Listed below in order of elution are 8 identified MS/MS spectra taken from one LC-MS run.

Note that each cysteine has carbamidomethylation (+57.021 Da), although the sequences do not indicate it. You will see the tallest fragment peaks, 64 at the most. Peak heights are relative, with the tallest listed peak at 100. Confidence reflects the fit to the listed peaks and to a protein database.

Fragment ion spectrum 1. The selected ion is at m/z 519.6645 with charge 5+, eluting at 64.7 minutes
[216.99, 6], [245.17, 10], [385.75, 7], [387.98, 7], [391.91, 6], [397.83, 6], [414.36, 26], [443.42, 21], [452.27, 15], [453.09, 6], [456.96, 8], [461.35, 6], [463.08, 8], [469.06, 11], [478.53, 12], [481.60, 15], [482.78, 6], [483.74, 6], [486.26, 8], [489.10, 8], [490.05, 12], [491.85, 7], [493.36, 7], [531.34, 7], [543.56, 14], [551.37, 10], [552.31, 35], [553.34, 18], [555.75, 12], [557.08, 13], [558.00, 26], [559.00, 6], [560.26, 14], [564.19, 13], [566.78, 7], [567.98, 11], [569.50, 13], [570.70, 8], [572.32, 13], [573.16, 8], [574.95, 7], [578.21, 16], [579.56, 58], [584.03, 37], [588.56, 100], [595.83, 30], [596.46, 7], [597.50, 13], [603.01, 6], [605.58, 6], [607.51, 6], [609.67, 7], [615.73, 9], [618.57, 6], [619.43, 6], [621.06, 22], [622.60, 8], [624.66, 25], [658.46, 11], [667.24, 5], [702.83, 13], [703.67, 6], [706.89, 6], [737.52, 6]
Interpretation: DEINEKCAKSASASSIEEAIKVSK
Certainty: very likely
Calculated mass: 2593.2905 Da | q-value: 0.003 | Protein: Multifunctional protein ura1 (ura1, Q09794) | Protein positions: 602-625
Identified fragments: 461.35: y4, 452.27: y8 2+, 552.31: y10 2+, 595.83: y11 2+, 569.50: y17 3+, 245.17: b2, 588.56: b10 2+, 702.83: b13 2+, 658.46: b12-H2O 2+

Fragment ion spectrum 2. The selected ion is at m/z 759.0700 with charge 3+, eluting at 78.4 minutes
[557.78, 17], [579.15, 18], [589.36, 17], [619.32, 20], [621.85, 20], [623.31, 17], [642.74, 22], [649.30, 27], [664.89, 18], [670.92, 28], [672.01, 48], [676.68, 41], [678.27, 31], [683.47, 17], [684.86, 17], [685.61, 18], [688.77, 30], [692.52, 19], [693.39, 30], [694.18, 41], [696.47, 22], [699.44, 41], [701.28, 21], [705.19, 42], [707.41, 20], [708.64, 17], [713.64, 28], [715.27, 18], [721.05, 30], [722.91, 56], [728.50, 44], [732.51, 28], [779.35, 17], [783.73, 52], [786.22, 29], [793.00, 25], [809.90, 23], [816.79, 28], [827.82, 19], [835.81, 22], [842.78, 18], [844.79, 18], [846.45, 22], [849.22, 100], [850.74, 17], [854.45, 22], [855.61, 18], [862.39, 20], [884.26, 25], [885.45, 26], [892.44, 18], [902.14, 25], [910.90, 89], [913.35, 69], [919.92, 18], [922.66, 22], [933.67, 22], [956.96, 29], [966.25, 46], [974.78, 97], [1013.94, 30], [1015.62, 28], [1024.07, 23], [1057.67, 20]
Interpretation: DLVKSTLGPKGMDKILQSNSSG
Certainty: very likely
Calculated mass: 2274.1889 Da | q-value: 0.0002 | Protein: Probable T-complex protein 1 subunit beta (cct2, Q10147) | Protein positions: 34-55
Identified fragments: 579.15: y6, 692.52: y7, 933.67: y9, 910.90: y18 2+, 974.78: y19 2+, 1024.07: y20 2+, 721.05: y21 3+, 672.01: b13 2+, 849.22: b16 2+, 913.35: b17 2+, 1013.94: b19 2+, 705.19: b20 3+

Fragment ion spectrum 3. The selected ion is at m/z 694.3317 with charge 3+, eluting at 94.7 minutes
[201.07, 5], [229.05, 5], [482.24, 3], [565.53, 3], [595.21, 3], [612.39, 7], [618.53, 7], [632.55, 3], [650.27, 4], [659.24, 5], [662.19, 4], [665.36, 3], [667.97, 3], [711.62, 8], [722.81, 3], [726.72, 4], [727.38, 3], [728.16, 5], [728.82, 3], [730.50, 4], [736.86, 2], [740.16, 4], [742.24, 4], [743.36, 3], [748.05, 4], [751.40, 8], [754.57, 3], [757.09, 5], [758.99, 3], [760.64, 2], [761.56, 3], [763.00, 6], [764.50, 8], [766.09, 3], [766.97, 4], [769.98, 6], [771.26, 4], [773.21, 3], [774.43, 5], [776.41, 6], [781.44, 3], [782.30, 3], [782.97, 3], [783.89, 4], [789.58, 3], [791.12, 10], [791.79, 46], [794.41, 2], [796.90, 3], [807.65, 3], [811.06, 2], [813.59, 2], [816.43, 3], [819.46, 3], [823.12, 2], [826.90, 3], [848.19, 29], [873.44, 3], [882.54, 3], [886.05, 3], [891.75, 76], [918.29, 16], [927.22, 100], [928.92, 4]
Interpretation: DLASLCSEAAMQQIREKM
Certainty: very likely
Calculated mass: 2079.9751 Da | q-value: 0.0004 | Protein: Cell division cycle protein 48 (cdc48, Q9P3A7) | Protein positions: 430-447
Identified fragments: 791.79: y13 2+, 848.19: y14 2+, 891.75: y15 2+, 927.22: y16 2+, 229.05: b2, 201.07: a2, 918.29: y16-H2O 2+ or y16-NH3 2+

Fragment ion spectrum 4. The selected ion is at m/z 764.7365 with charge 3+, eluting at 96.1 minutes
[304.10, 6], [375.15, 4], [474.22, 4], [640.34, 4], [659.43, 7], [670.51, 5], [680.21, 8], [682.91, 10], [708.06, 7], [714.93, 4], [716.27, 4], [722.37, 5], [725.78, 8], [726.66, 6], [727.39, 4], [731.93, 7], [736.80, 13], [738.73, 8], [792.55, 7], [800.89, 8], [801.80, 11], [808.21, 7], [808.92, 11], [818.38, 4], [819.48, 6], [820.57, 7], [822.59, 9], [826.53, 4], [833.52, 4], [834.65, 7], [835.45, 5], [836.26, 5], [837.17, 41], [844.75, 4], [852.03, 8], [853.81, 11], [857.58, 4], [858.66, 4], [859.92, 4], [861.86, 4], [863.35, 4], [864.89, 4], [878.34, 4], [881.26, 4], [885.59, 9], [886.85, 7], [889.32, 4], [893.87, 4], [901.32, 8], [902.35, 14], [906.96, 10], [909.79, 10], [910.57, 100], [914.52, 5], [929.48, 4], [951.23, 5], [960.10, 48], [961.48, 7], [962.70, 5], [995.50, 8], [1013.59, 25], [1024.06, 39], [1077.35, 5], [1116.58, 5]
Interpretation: DMGAVFAEINKGEGITSGLRKV
Certainty: near certain
Calculated mass: 2291.1944 Da | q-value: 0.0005 | Protein: Adenylyl cyclase-associated protein (cap1, P36621) | Protein positions: 333-354
Identified fragments: 659.43: y6, 1116.58: y11, 736.80: y14 2+, 800.89: y15 2+, 909.79: y17 2+, 995.50: y19 2+, 682.91: y20 3+, 304.10: b3, 375.15: b4, 474.22: b5, 901.32: y17-H2O 2+ or y17-NH3 2+, 1024.06: b20 2+ or y20 2+

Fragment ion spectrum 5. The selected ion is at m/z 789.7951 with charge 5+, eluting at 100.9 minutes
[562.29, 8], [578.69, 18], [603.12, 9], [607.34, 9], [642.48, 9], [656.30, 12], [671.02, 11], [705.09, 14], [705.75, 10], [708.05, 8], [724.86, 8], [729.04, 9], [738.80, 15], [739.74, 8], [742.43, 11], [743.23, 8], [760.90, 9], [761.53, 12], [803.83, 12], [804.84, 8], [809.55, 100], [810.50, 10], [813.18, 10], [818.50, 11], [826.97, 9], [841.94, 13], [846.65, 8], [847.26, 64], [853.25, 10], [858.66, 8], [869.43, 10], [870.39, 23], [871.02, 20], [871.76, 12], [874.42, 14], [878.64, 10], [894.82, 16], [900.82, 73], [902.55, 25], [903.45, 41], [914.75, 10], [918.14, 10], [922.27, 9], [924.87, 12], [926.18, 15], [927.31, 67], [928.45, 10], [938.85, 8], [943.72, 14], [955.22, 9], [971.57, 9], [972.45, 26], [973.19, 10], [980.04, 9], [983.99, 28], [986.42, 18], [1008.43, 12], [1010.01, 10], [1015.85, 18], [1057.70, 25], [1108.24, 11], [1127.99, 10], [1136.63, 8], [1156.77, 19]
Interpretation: DKLVGEFIESECINPTFIIGHPQMMSPLAKYHRS
Certainty: very likely
Calculated mass: 3943.9423 Da | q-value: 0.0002 | Protein: Lysine--tRNA ligase, cytoplasmic (krs1, Q9UUE6) | Protein positions: 449-482
Identified fragments: 562.29: y4, 761.53: y6, 874.42: y7, 971.57: y8, 927.31: y16 2+, 809.55: y21 3+, 847.26: y22 3+, 642.48: b6, 902.55: b8

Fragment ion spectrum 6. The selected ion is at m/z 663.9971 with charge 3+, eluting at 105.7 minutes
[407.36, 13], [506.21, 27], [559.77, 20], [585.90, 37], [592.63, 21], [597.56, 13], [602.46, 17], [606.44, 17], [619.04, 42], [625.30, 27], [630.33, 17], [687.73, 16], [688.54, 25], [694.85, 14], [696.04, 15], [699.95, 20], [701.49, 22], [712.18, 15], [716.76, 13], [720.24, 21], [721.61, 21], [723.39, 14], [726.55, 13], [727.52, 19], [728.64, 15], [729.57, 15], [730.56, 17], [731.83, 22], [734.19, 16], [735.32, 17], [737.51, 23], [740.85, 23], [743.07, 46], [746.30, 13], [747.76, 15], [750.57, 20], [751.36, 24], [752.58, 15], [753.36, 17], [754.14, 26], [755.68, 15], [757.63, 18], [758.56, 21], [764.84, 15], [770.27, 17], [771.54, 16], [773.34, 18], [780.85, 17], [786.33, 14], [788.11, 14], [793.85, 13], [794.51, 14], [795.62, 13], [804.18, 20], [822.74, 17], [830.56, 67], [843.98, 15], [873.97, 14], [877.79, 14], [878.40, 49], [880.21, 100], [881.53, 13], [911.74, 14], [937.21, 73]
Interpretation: DQYVPEVSELEVDRVNV
Certainty: near certain
Calculated mass: 1988.9691 Da | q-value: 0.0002 | Protein: Small ribosomal subunit protein eS17A (rps1701, O42984) | Protein positions: 82-98
Identified fragments: 602.46: y5, 701.49: y6, 743.07: y13 2+, 873.97: y15 2+, 506.21: b4, 880.21: b15 2+, 937.21: b16 2+, 694.85: b12 2+ or y12 2+, 830.56: y7 or b14 2+

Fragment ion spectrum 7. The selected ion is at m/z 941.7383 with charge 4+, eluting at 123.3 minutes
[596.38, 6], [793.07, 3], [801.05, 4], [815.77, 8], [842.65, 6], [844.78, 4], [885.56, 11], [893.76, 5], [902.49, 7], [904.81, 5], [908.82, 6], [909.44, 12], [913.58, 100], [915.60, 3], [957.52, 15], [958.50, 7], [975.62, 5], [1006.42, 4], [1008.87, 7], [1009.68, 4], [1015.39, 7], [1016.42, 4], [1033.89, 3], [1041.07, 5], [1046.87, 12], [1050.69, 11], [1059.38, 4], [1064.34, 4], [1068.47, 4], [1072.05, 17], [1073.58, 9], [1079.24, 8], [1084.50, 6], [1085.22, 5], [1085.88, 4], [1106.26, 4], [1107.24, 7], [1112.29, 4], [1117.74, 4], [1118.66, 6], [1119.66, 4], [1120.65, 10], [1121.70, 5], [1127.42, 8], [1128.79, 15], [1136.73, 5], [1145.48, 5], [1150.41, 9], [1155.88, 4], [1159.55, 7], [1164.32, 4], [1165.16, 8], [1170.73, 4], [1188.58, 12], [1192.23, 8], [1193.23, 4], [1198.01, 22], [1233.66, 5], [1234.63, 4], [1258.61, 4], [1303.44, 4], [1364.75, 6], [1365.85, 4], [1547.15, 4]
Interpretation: DLAGRDLTDYLMKILMERGYTFSTTAEREIVR
Certainty: very likely
Calculated mass: 3762.9073 Da | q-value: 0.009 | Protein: Actin (act1, P10989) | Protein positions: 179-210
Identified fragments: 957.52: b9, 1120.65: b10, 1233.66: b11, 1364.75: b12, 958.50: b9 iso1, 1121.70: b10 iso1, 1234.63: b11 iso1, 1365.85: b12 iso1

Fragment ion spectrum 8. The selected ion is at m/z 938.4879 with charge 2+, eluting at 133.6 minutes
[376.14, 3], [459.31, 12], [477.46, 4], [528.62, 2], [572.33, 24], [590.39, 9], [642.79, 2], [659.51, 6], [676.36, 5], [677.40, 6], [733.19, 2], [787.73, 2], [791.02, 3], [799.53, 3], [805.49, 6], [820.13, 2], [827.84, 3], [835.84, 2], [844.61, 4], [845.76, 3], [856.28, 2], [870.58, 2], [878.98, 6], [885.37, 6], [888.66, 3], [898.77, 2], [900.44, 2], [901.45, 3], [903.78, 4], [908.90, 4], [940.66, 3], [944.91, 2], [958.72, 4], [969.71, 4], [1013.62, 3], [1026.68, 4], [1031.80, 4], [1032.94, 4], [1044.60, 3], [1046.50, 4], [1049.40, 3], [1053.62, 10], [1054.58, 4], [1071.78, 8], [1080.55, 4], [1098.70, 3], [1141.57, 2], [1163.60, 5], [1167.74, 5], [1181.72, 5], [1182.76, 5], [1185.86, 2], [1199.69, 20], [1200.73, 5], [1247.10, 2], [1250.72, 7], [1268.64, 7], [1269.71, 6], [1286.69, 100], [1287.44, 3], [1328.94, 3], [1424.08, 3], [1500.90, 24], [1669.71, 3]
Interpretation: DFLTISPALLEQLNNST
Certainty: near certain
Calculated mass: 1874.9626 Da | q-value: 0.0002 | Protein: Transaldolase (tal1, O42700) | Protein positions: 239-255
Identified fragments: 676.36: y6, 805.49: y7, 1199.69: y11, 1286.69: y12, 1500.90: y14, 376.14: b3, 590.39: b5, 677.40: b6, 958.72: b9, 1071.78: b10, 1200.73: b11, 900.44: y8-H2O, 901.45: y8-NH3, 1013.62: y9-H2O, 1181.72: y11-H2O, 1268.64: y12-H2O, 459.31: b4-H2O, 572.33: b5-H2O, 940.66: b9-H2O, 1053.62: b10-H2O, 1054.58: b10-H2O iso1

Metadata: Sample species: Schizosaccharomyces pombe OY26. Conditions of this sample: strain: oy26; material: whole cell lysate; extract: in-gel digest with AspN. Protease for the digest: Asp-N. These are CID spectra acquired on LTQ Orbitrap Elite. Fragment m/z values are accurate only to about 0.5.